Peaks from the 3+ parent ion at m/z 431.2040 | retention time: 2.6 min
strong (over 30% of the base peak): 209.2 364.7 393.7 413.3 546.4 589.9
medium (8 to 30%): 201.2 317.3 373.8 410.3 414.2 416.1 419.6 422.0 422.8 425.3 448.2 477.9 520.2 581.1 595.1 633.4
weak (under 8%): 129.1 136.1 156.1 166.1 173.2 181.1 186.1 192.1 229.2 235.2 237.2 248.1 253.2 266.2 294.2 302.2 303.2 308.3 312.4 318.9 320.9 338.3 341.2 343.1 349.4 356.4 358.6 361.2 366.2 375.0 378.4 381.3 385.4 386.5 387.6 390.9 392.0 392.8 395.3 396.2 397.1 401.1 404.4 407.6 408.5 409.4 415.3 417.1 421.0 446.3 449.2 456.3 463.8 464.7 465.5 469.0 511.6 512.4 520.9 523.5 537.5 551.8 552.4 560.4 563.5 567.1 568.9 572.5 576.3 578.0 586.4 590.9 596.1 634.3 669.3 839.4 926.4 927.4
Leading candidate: ISHREC[+57.0215]QQPH
Posterior probability: 0.99
Mods: carbamidomethylation on C6; Monoisotopic mass: 1290.5888 Da; Backbone bonds with an ion: 6 of 9; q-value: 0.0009; From protein: Urokinase-type plasminogen activator (PLAU, P00749); Organism: Homo sapiens; Precursor neutral mass: 1290.590 Da; Order not shown by the fragments: R4-Q7
Peak annotations:
156.1: y1
253.2: y2
477.9: y7++
546.4: y8++
364.7: y8+++
589.9: y9++
393.7: y9+++
201.2: b2
456.3: b7++
520.2: b8++
568.9: b9++
173.2: a2
581.1: y9-H2O++ or y9-NH3++
425.3: precursor-H2O+++

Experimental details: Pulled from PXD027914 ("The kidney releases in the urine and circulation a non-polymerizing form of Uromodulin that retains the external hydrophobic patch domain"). The biological source of the sample is Homo sapiens. Sample details: method: Orbitrap Fusion Lumos, chymotrypsin digest, CID. The proteins had been digested by chymotrypsin. Peptides were fragmented with CID. Fragment masses are of low resolution, good to about 0.5 m/z.